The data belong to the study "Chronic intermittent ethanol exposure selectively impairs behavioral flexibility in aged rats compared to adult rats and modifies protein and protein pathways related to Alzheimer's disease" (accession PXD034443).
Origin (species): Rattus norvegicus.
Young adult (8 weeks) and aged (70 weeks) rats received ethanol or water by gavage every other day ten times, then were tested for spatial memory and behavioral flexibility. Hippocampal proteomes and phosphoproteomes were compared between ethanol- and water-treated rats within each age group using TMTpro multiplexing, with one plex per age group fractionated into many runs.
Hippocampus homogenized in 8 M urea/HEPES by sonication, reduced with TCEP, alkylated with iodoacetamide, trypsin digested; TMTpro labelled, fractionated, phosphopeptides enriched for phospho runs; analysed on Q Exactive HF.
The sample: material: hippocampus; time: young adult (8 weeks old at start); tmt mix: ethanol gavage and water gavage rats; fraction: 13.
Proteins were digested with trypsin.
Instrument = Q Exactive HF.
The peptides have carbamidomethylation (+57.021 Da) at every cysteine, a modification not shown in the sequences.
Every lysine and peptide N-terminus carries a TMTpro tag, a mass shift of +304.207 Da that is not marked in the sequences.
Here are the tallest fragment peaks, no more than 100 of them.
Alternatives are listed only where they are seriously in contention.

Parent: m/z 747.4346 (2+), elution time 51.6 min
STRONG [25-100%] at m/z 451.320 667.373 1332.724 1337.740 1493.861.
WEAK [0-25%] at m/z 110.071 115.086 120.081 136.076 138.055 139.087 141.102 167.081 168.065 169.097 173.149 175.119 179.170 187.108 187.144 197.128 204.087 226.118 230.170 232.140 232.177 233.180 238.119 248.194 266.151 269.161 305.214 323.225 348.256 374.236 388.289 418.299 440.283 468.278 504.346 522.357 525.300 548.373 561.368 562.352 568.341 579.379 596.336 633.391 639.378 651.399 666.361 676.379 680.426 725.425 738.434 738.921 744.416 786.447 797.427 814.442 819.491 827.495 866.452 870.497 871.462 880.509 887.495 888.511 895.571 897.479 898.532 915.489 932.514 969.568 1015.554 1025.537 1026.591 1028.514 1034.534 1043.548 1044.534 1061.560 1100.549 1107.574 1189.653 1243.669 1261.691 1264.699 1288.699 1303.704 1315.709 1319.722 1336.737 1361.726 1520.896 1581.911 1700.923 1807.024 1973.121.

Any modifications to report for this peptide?
No, none to report.

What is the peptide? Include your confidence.
YGAAFTQK (confidence 99%)

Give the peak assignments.
y1 (451.320), y2 (579.379), y3 (680.426), y4 (827.495), y5 (898.532), y6 (969.568), y7 (1026.591), b1 (468.278), b2 (525.300), b3 (596.336), b4 (667.373), b5 (814.442), b6 (915.489), b7 (1043.548), y2-H2O (561.368), y2-NH3 (562.352), b6-H2O (897.479), b7-H2O (1025.537), a1 (440.283), a3 (568.341), a4 (639.378), a5 (786.447), a6 (887.495), a7 (1015.554), parent-H2O++ (738.434), parent-NH3++ (738.921), parent (1493.861), immonium F (120.081), immonium Y (136.076), intact tag (305.214)

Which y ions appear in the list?
y1, y2, y3, y4, y5, y6 and y7.

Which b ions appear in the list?
b1, b2, b3, b4, b5, b6 and b7.